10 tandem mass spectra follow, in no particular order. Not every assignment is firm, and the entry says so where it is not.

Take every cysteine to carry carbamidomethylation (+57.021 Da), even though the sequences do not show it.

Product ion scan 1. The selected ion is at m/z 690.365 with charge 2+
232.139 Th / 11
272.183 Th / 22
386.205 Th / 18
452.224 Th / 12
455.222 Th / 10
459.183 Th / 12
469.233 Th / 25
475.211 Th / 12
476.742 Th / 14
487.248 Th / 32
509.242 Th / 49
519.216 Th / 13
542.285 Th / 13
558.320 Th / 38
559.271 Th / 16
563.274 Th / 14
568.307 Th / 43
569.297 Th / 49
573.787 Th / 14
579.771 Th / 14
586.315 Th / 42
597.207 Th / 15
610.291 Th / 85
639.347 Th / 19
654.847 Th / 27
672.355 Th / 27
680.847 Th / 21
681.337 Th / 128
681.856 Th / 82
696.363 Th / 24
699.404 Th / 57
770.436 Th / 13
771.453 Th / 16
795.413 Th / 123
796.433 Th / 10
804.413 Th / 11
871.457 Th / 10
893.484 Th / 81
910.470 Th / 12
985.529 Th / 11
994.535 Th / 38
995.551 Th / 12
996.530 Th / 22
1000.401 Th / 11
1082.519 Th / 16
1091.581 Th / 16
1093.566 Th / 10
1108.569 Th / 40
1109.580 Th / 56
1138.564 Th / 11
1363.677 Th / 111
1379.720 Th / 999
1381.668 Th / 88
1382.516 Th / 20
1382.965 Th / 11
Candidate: AK(+72.02)NTVIATGGYGR (0.90)
Chemical formula: C59H98N18O20 | Explained intensity: 69% | Bonds covered: 11 of 12 | Species: Mus musculus | Measured neutral mass: 1378.715 Da
Ions assigned: 232.139 (y2), 452.224 (y4), 509.242 (y5), 610.291 (y6), 681.337 (y7), 893.484 (y9), 994.535 (y10), 1108.569 (y11), 654.847 (y12++), 386.205 (b3), 487.248 (b4), 586.315 (b5), 699.404 (b6), 770.436 (b7), 985.529 (b10), 469.233 (b4-H2O), 568.307 (b5-H2O), 569.297 (b5-NH3), 558.320 (a5), 681.856 (precursor-NH3++), 1379.720 (precursor)

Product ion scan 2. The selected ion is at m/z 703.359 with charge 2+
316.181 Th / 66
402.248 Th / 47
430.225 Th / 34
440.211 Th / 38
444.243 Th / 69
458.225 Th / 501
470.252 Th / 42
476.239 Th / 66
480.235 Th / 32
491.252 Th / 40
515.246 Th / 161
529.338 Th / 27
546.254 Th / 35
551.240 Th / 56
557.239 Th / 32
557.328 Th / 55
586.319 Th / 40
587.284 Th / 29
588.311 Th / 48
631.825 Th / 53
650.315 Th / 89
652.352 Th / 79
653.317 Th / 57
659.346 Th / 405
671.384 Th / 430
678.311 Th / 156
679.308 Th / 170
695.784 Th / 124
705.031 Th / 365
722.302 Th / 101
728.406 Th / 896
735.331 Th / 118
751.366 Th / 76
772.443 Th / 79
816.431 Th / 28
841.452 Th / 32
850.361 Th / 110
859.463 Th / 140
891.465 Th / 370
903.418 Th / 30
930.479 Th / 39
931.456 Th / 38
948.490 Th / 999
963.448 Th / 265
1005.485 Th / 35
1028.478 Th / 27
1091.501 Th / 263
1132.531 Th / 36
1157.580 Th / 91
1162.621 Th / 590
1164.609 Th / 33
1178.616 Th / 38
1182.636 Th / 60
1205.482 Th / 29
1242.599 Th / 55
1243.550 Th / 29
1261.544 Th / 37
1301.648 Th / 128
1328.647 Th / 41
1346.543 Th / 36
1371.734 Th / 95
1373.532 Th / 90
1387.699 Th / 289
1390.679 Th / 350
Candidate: NEK(+86.04)GYGPATQVR (0.90)
Chemical formula: C60H96N18O21 | Explained intensity: 51% | Bonds covered: 8 of 11 | Measured neutral mass: 1404.703 Da
Ions assigned: 402.248 (y3), 671.384 (y6), 728.406 (y7), 891.465 (y8), 948.490 (y9), 1162.621 (y10), 458.225 (b3), 515.246 (b4), 678.311 (b5), 735.331 (b6), 903.418 (b8), 1132.531 (b10), 930.479 (y9-H2O), 931.456 (y9-NH3), 440.211 (b3-H2O), 430.225 (a3), 650.315 (a5)

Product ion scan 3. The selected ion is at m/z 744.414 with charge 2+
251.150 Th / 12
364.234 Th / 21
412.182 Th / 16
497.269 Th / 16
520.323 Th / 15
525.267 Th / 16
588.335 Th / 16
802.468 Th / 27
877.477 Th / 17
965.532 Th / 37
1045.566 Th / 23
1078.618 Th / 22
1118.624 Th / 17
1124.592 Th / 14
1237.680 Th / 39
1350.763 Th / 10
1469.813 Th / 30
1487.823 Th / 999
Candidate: HLLGVEDLLQK(+86.04)H (0.40) or none of these (0.60)
Measured neutral mass: 1486.813 Da
Ions assigned: 1124.592 (y9), 1237.680 (y10), 1350.763 (y11), 251.150 (b2), 364.234 (b3), 520.323 (b5), 877.477 (b8), 1118.624 (b10), 1487.823 (precursor)

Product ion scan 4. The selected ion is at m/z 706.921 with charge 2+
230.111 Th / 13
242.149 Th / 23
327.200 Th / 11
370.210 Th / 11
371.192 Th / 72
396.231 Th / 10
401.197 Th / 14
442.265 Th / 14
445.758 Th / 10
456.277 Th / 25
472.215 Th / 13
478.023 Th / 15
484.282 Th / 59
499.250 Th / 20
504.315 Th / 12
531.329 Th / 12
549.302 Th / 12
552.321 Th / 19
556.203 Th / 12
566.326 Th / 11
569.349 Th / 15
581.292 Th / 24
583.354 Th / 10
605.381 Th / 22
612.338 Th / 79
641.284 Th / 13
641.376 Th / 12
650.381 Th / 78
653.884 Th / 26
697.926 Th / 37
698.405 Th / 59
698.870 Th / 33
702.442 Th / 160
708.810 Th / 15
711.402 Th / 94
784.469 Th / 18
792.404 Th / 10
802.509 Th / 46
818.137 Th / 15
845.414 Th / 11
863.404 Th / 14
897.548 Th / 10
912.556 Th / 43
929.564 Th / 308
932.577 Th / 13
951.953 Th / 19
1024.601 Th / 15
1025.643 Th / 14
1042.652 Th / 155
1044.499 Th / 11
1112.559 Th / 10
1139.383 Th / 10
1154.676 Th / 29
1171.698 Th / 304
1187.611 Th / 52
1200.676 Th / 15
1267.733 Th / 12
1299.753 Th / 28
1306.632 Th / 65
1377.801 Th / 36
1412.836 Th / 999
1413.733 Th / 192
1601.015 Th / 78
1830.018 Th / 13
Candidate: IQEIQVVK(+86.04)LEK (0.85) or none of these (0.15)
Chemical formula: C64H113N15O20 | Explained intensity: 73% | Bonds covered: 8 of 10 | Species: Mus musculus | Measured neutral mass: 1411.827 Da
Ions assigned: 702.442 (y5), 929.564 (y7), 1042.652 (y8), 1171.698 (y9), 1299.753 (y10), 650.381 (y10++), 242.149 (b2), 371.192 (b3), 484.282 (b4), 612.338 (b5), 711.402 (b6), 1024.601 (b8), 569.349 (b9++), 784.469 (y6-NH3), 912.556 (y7-NH3), 456.277 (y7-H2O++), 1025.643 (y8-NH3), 1154.676 (y9-NH3), 641.376 (y10-H2O++), 697.926 (precursor-H2O++), 698.405 (precursor-NH3++), 1412.836 (precursor), 499.250 (internal QEIQ)

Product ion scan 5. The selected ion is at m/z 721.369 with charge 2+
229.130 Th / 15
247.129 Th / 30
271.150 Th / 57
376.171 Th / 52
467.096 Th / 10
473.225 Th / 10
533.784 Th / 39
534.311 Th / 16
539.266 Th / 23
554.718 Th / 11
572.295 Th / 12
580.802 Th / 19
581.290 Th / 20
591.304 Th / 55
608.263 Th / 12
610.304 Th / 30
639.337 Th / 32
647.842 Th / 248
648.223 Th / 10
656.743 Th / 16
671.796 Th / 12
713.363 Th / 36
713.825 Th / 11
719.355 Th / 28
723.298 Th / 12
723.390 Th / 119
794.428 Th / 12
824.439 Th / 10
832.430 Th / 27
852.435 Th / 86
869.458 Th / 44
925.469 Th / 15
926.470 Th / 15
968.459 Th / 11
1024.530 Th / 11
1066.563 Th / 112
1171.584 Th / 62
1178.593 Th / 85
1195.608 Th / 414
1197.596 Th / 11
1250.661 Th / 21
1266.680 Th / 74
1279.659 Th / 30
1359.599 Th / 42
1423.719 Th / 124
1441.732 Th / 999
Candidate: NRPGNALEK(+86.04)EVE (0.90)
Chemical formula: C60H100N18O23 | Explained intensity: 74% | Bonds covered: 8 of 11 | Species: Mus musculus | Measured neutral mass: 1440.723 Da | Termini: one end was not made by the enzyme
Ions assigned: 247.129 (y2), 376.171 (y3), 832.430 (y6), 1171.584 (y10), 271.150 (b2), 539.266 (b5), 610.304 (b6), 723.390 (b7), 852.435 (b8), 1066.563 (b9), 533.784 (b9++), 1195.608 (b10), 647.842 (b11++), 572.295 (y4-H2O), 824.439 (a8), 1441.732 (precursor), 473.225 (internal EK(+86.04)E)

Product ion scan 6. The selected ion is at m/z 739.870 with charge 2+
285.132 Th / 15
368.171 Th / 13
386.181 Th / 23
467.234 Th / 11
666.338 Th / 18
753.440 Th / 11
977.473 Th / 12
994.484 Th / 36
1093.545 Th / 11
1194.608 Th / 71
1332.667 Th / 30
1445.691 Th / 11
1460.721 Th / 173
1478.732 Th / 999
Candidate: FHTVSGSK(+86.04)CEIK (0.35) or none of these (0.65)
Measured neutral mass: 1477.725 Da
Ions assigned: 994.484 (y8), 1093.545 (y9), 1194.608 (y10), 666.338 (y11++), 285.132 (b2), 386.181 (b3), 977.473 (y8-NH3), 368.171 (b3-H2O), 467.234 (b4-H2O), 1478.732 (precursor)

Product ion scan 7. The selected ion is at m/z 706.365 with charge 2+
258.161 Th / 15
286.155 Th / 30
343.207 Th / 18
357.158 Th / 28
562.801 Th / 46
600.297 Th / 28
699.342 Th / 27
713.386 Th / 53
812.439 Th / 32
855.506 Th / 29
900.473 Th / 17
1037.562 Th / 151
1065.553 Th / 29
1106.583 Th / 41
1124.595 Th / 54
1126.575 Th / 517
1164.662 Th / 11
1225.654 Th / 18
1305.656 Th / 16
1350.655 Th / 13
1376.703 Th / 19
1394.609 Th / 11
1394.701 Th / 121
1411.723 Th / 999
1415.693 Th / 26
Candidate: WTSPQVIK(+86.04)ETH (0.90)
Chemical formula: C64H98N16O20 | Explained intensity: 63% | Bonds covered: 5 of 10 | Species: Mus musculus | Measured neutral mass: 1410.715 Da | Termini: one end was not made by the enzyme
Ions assigned: 600.297 (y4), 713.386 (y5), 1037.562 (y8), 1124.595 (y9), 562.801 (y9++), 1225.654 (y10), 699.342 (b6), 812.439 (b7), 1106.583 (y9-H2O), 357.158 (b3-H2O), 1411.723 (precursor)

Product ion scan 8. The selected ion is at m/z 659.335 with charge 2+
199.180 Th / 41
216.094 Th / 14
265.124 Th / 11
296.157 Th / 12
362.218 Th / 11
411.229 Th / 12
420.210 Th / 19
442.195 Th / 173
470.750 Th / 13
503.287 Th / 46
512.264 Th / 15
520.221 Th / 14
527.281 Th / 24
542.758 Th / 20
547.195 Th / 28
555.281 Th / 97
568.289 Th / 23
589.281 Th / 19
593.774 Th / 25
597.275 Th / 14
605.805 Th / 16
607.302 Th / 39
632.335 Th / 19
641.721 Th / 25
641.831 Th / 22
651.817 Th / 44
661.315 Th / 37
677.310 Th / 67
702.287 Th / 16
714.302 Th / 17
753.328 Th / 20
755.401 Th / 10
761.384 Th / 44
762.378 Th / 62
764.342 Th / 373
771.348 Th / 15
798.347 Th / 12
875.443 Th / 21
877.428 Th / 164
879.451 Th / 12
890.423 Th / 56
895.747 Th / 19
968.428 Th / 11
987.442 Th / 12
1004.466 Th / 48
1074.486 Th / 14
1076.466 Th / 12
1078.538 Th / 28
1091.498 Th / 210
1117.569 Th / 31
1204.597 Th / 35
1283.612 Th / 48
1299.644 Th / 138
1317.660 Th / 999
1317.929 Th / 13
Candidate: LLSNEEEK(+86.04)NR (0.90)
Chemical formula: C54H92N16O22 | Explained intensity: 46% | Bonds covered: 7 of 9 | Species: Mus musculus | Measured neutral mass: 1316.655 Da
Ions assigned: 503.287 (y3), 632.335 (y4), 761.384 (y5), 890.423 (y6), 1004.466 (y7), 1091.498 (y8), 1204.597 (y9), 987.442 (y7-NH3), 1074.486 (y8-NH3), 411.229 (b4-NH3), 798.347 (b7-NH3), 199.180 (a2), 1317.660 (precursor)

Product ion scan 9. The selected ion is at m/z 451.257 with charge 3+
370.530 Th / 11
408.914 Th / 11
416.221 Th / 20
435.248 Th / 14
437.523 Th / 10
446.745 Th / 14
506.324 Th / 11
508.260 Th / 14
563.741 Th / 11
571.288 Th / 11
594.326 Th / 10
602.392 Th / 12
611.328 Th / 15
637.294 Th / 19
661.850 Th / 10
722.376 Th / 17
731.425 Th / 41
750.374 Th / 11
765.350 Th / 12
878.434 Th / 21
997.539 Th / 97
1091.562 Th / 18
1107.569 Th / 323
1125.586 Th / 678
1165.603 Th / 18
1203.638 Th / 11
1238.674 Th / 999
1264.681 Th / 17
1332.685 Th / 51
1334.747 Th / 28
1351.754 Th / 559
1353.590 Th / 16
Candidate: ILQEHEQIK(+86.04)K (0.85) or none of these (0.15)
Chemical formula: C60H102N16O19 | Explained intensity: 89% | Bonds covered: 6 of 9 | Species: Mus musculus | Measured neutral mass: 1350.749 Da
Ions assigned: 602.392 (y4), 731.425 (y5), 997.539 (y7), 1125.586 (y8), 1238.674 (y9), 750.374 (b6), 878.434 (b7), 1107.569 (y8-H2O), 611.328 (y9-NH3++), 594.326 (b9-H2O++), 722.376 (a6), 1351.754 (precursor)

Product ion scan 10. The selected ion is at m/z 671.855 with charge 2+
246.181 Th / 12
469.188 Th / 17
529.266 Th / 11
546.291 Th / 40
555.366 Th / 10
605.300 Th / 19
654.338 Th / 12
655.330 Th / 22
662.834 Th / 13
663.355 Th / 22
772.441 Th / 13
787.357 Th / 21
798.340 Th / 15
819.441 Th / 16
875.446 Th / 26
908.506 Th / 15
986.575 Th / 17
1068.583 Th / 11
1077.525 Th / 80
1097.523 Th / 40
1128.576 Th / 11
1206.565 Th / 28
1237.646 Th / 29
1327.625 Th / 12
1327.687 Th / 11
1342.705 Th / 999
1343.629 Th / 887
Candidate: RYDGLK(+86.04)YDVK (0.40) or none of these (0.60)
Measured neutral mass: 1341.695 Da
Ions assigned: 246.181 (y2), 908.506 (y7), 605.300 (b5), 819.441 (b6), 1097.523 (b8)

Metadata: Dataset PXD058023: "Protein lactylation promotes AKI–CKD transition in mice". Species: Mus musculus. The enzyme used for digestion was trypsin. Measured on timsTOF Pro. Fragment m/z values are singly charged equivalents where a charge could be assigned, and as recorded otherwise.